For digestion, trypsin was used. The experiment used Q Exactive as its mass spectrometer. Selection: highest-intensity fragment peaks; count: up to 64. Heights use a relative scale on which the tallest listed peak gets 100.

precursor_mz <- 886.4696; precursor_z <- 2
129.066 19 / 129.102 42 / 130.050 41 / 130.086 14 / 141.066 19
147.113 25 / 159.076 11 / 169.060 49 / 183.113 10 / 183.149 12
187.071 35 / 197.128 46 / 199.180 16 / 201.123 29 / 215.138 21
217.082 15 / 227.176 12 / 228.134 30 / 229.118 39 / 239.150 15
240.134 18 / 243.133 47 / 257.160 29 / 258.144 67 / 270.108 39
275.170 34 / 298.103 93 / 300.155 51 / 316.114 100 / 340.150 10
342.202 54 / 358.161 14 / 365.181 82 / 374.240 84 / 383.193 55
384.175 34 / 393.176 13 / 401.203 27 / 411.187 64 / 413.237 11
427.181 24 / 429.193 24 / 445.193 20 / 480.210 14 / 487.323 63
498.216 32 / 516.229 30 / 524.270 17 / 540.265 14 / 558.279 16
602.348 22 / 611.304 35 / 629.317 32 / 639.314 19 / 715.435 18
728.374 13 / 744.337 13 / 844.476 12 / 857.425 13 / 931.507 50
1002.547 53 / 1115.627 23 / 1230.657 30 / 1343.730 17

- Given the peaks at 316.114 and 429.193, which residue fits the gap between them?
  Observed 113.079, residue mass 113.084, matched to leucine or isoleucine (L/I).

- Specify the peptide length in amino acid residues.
  Length: 16 residues.

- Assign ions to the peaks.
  {"b3": 316.11, "b3-H2O": 298.10, "y3": 374.24, "y2-NH3": 258.14, "b4-H2O": 411.19, "y4": 487.32, "internal ILD": 342.20, "y9": 1002.55, "internal GEI": 300.16, "y8": 931.51, "b2-H2O": 169.06, "internal EI": 243.13, "y1-H2O": 129.10, "internal LD": 229.12, "b2": 187.07, "y2": 275.17, "internal VQ": 228.13, "y11": 1230.66, "internal LD-CO": 201.12, "y2-H2O": 257.16, "a4": 401.20, "y1": 147.11, "b4": 429.19, "y10": 1115.63, "y5": 602.35, "internal EI-CO": 215.14, "internal SELD": 445.19, "y6": 715.44, "b5-H2O": 524.27, "y12": 1343.73, "internal IL-CO": 199.18, "internal SE": 217.08, "y1-NH3": 130.09, "internal ELD": 358.16, "internal IL": 227.18, "y7": 844.48, "internal GEIL": 413.24, "a2": 159.08, "internal ELD-H2O": 340.15}

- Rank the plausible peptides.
  EGEILDIASELDIVQK
Posterior probability: 99%

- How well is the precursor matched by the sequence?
  By calculation the m/z is 886.4698, which means an error of -0.3 ppm.

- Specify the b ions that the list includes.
  b2, b3 and b4.

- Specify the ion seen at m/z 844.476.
  mz=844.476; ion=y7; description=the last 7 residues (ELDIVQK), charge 1+